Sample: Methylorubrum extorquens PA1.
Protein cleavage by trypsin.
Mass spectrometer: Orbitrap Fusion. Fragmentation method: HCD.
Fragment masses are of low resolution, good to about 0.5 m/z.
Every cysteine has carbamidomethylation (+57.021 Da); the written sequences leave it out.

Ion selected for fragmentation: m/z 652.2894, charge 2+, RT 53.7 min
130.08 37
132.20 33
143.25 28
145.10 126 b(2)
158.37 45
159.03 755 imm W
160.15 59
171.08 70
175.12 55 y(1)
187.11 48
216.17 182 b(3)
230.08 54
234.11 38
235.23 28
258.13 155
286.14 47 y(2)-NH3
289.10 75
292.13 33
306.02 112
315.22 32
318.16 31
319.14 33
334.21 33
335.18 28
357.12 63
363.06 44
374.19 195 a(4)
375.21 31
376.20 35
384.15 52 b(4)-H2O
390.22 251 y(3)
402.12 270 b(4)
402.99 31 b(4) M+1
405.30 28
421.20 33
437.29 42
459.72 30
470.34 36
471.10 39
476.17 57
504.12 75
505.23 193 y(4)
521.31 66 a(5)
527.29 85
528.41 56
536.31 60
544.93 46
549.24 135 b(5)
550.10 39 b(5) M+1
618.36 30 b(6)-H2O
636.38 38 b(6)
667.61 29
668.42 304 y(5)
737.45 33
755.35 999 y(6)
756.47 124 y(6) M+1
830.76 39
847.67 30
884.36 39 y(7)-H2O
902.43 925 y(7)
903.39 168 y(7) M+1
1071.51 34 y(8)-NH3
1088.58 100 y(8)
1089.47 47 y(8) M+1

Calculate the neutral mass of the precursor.
Using (m/z − 1.00728) × 2, the mass is 1302.564 Da.

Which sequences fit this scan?
SGAWFSYDSQR (secure, 99%)

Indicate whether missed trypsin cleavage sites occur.
No site was missed.